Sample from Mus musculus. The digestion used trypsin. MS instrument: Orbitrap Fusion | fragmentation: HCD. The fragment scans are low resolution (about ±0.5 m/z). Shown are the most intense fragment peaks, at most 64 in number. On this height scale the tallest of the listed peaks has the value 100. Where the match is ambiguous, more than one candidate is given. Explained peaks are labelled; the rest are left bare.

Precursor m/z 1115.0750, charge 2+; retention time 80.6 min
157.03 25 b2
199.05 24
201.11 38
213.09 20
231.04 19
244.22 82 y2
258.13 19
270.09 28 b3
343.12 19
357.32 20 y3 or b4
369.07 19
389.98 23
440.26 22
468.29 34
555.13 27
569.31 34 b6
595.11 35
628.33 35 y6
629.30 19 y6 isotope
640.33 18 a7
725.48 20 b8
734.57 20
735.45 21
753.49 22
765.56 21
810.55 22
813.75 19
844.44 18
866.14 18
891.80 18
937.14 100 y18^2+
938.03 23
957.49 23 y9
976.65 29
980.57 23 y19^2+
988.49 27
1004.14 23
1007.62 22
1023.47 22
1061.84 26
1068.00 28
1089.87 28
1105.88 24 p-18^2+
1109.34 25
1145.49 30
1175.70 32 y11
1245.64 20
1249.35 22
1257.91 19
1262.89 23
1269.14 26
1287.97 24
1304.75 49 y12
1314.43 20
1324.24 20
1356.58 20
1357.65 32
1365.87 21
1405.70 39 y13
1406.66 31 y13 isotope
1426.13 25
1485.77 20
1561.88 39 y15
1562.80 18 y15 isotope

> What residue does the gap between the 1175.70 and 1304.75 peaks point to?
The gap amounts to 129.05; the matching residue is glutamate (E) at residue mass 129.04.

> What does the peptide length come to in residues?
Its length is 22 residues.

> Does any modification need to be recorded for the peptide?
Modifications to report: none.

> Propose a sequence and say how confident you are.
VGLSPDVGVTEAFNTNPSSLPK (confidence 0.99)

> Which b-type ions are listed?
b2, b3, b6 and b8.

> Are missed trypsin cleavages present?
Zero missed sites.

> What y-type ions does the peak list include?
y2, y6, y9, y11, y12, y13, y15, y18 and y19.